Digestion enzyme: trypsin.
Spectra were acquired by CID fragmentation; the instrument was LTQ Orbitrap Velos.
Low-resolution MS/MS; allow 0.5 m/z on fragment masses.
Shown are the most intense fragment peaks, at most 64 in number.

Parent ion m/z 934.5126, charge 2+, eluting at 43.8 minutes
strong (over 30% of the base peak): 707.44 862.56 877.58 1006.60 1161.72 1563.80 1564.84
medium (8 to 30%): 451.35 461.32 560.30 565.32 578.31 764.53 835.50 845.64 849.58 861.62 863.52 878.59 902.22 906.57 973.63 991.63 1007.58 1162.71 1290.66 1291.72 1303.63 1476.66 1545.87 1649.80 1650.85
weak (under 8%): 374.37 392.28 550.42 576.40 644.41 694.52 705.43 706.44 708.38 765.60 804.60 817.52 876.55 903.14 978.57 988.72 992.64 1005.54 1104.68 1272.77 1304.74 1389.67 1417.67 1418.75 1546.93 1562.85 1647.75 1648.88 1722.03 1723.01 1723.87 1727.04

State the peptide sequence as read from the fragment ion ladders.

With m/z 934.5126 and charge 2+, the precursor has a neutral mass of 1867.011 Da.

We read the y series from the C-terminus, starting from water plus a proton (19.018):
y2 565.32: +546.30 = maybe K(+304.21) + N; order not shown
y3 694.52: +129.20 = E
y5 862.56: +168.04 = maybe A + P; order not shown
y6 991.63: +129.07 = E
y7 1104.68: +113.05 = L/I
y8 1161.72: +57.04 = G
y9 1290.66: +128.94 = E
y? 1476.66: +186.00 = maybe W, or A + D, or E + G, or S + V; order not shown
How far from the last y ion to MH+? 391.36 = S with the terminal +304.21

b series | from N-terminus | start H+ (1.007):
b1 392.28: +391.27 = S with the terminal +304.21
b? 578.31: +186.03 = maybe W, or A + D, or E + G, or S + V; order not shown
b? 707.44: +129.13 = E
b? 764.53: +57.09 = G
b? 877.58: +113.05 = L/I
b? 1006.60: +129.02 = E
b? 1303.63: +297.03 = maybe C(+57.02) + H; order not shown
b? 1417.67: +114.04 = N
From the final b ion to the full peptide (MH+, water subtracted): 432.34 = K(+304.21)

Together the steps give [iTRAQ8plex]-S[gap 186.03]EGLE[gap 168.04]ENK[iTRAQ8plex], with each open stretch written as its mass. L is written for L/I.

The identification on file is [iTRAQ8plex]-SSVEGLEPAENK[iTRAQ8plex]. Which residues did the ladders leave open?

SV weighs 186.100, for the gap of 186.03.
PA weighs 168.090, for the gap of 168.04.
The whole peptide comes to 1867.015 Da, against 1867.011 measured.

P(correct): 0.99
Interpreted peaks:
- y5, 862.56
- b7, 1006.60
- b6, 877.58
- b4, 707.44
- y8, 1161.72
- b7 isotope, 1007.58
- y5 isotope, 863.52
- b5, 764.53
- y6, 991.63
- y9, 1290.66
- a6, 849.58
- y6-H2O, 973.63
- b3, 578.31
- y1 or a2, 451.35
- b3-H2O, 560.30
- y8 isotope, 1162.71
- y2, 565.32
- b6 isotope, 878.59
- b10, 1303.63
- b2-H2O, 461.32
- y11, 1476.66
- y9 isotope, 1291.72
- a7, 978.57
- b1, 392.28
- y3, 694.52
- b11 isotope, 1418.75
- b4 isotope, 708.38
- b11, 1417.67
- b10 isotope, 1304.74
- y7, 1104.68
- b7-H2O, 988.72
- y9-H2O, 1272.77
- a3, 550.42
- y6 isotope, 992.64